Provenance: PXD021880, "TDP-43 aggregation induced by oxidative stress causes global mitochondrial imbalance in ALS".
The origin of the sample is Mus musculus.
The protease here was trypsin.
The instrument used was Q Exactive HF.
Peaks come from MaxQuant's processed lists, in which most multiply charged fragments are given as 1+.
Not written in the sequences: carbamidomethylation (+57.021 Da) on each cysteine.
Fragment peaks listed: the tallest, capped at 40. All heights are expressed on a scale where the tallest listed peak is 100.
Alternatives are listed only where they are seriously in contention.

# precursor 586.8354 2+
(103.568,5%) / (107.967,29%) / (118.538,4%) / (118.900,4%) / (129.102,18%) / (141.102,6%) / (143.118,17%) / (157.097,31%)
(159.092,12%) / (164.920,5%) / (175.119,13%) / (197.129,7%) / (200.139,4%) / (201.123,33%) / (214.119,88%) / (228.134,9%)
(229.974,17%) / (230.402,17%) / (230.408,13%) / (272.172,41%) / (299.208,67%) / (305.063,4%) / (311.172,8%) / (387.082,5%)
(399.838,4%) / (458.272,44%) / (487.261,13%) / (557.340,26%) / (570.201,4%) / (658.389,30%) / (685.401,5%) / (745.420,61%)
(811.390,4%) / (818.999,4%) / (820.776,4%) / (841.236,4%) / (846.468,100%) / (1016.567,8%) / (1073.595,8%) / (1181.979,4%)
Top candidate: GVALSLDDVKR [90%]
Theoretical neutral mass: 1171.6561 Da
Matched intensity: 18%
Cleavages seen: 4 of 10
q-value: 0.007
Precursor neutral mass: 1171.656 Da
Annotation: 175.119 -> y1, 745.420 -> y6, 1016.567 -> y9, 157.097 -> b2, 228.134 -> b3, 129.102 -> a2, 200.139 -> a3